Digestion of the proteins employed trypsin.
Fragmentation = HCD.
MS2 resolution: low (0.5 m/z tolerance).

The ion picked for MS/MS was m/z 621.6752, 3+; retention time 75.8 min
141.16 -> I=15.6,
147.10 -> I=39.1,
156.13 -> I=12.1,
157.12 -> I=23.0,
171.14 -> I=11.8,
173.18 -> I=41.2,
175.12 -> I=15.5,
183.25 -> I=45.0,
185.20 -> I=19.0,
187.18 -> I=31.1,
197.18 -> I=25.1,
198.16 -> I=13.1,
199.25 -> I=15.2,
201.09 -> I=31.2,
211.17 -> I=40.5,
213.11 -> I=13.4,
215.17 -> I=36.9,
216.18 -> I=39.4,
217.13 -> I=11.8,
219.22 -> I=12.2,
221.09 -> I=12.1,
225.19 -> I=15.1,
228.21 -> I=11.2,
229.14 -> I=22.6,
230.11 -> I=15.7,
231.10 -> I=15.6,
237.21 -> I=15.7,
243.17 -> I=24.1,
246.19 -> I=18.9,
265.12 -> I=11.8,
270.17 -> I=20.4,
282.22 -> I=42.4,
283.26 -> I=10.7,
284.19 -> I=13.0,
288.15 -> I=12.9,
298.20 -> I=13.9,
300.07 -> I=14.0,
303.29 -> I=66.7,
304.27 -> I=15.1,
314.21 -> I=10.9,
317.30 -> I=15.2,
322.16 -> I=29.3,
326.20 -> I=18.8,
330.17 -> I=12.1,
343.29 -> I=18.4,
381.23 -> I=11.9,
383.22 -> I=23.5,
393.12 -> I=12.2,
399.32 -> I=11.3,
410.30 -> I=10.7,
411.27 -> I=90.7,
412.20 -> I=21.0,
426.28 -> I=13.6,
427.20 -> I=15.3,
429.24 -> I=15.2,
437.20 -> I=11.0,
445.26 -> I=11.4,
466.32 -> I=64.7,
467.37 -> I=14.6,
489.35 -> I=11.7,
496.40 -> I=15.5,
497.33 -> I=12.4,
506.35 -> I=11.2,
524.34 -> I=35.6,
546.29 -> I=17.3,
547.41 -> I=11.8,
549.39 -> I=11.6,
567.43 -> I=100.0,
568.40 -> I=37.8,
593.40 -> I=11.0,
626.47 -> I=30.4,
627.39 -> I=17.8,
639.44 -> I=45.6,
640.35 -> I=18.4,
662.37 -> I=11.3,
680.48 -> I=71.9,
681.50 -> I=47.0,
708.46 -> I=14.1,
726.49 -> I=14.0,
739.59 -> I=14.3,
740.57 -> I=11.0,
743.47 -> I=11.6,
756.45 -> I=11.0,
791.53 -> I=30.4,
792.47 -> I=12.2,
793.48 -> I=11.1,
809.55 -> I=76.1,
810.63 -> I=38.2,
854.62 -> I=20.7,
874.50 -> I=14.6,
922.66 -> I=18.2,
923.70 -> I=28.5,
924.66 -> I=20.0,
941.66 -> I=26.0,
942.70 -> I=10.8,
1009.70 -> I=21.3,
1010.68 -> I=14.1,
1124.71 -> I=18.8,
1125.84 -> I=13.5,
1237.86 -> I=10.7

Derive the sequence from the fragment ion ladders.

A precursor at m/z 621.6752 with charge 3+ means a neutral mass of 1862.004 Da.

y ions: C-terminus first, starting mass water plus a proton (19.018):
y1 147.10: +128.08 = K/Q
y2 246.19: +99.09 = V
y3 303.29: +57.10 = G
y4 466.32: +163.03 = Y
y5 567.43: +101.11 = T
y6 680.48: +113.05 = L/I
y7 809.55: +129.07 = E
y8 922.66: +113.11 = L/I
y9 1009.70: +87.04 = S
y10 1124.71: +115.01 = D
How far from the last y ion to MH+? 738.30 = an unassigned stretch

From the N-terminus, the b series, with one proton (1.007) as its origin:
b2 216.18: +215.17 = a gap that fits K/Q + S, or N + T (order open)
b4 426.28: +210.10 = a gap that fits L/I + P (order open)
b6 626.47: +200.19 = a gap that fits A + E, or L/I + S, or T + V (order open)
b7 739.59: +113.12 = L/I
b8 854.62: +115.03 = D
b9 941.66: +87.04 = S

That gives (215.17 Da)(210.10 Da)(200.19 Da)LDSLELTYGV(K/Q); these steps do not settle the rest. I and L are not distinguished.

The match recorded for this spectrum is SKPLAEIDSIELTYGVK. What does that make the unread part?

The gap of 215.17 is SK, calculated 215.127.
The gap of 210.10 is PL, calculated 210.137.
The gap of 200.19 is AE, calculated 200.080.
Calculated mass 1862.004 Da; observed 1862.004 Da.

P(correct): 99%
Matched peaks:
147.10 → y1
246.19 → y2
303.29 → y3
466.32 → y4
567.43 → y5
680.48 → y6
809.55 → y7
922.66 → y8
1009.70 → y9
1124.71 → y10
216.18 → b2
426.28 → b4
626.47 → b6
739.59 → b7
854.62 → b8
941.66 → b9
228.21 → y2-H2O
549.39 → y5-H2O
791.53 → y7-H2O
467.37 → y4 isotope
568.40 → y5 isotope
810.63 → y7 isotope
942.70 → b9 isotope
1010.68 → y9 isotope
1125.84 → y10 isotope